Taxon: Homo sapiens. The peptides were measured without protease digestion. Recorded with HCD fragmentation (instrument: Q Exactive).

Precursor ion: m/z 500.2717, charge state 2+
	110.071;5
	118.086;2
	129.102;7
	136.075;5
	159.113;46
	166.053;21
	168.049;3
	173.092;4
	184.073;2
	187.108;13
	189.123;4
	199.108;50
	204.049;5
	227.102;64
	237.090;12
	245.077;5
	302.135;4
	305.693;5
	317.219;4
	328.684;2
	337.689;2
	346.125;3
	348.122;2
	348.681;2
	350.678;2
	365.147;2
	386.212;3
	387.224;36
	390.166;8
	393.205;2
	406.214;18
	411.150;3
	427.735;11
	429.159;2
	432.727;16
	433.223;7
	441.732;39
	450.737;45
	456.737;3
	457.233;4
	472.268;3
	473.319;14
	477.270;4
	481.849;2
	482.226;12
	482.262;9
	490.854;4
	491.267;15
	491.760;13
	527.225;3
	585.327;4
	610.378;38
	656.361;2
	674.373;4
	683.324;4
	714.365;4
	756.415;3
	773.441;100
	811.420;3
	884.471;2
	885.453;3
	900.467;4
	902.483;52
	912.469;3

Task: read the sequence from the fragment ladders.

The precursor sits at m/z 500.2717 with charge 2+, so the neutral mass is 998.529 Da.

y ladder (C-terminus first), start = water + proton (19.018):
y1 118.086: +99.068 = V
y2 189.123: +71.037 = A
y3 317.219: +128.096 = K
y4 473.319: +156.100 = R
y5 610.378: +137.059 = H
y6 773.441: +163.063 = Y
y7 902.483: +129.042 = E
Last y ion to MH+: 97.05 = P

Take a proton (1.007) as the start and read the b series from the N-terminus:
b2 227.102: +226.095 = maybe E + P; order not shown
b3 390.166: +163.064 = Y
b4 527.225: +137.059 = H
b5 683.324: +156.099 = R
b6 811.420: +128.096 = K
Remainder from the last b ion to MH+ minus water: 170.11 = maybe A + V, or G + L/I; order not shown

The spectrum matches PEYHRKAV, whose calculated mass is 998.530 Da.

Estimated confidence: 0.99
Identified fragments:
  110.07 imm H
  118.09 y1
  136.08 imm Y
  189.12 y2
  199.11 a2
  227.10 b2
  305.69 y5(2+)
  317.22 y3
  387.22 y6(2+)
  390.17 b3
  406.21 b6(2+)
  432.73 b7-H2O(2+)
  433.22 b7-NH3(2+)
  441.73 b7(2+)
  457.23 int YHR
  473.32 y4
  491.27 parent-H2O(2+)
  491.76 parent-NH3(2+)
  527.23 b4
  585.33 int YHRK
  610.38 y5
  683.32 b5
  756.42 y6-NH3
  773.44 y6
  811.42 b6
  884.47 y7-H2O
  885.45 y7-NH3
  902.48 y7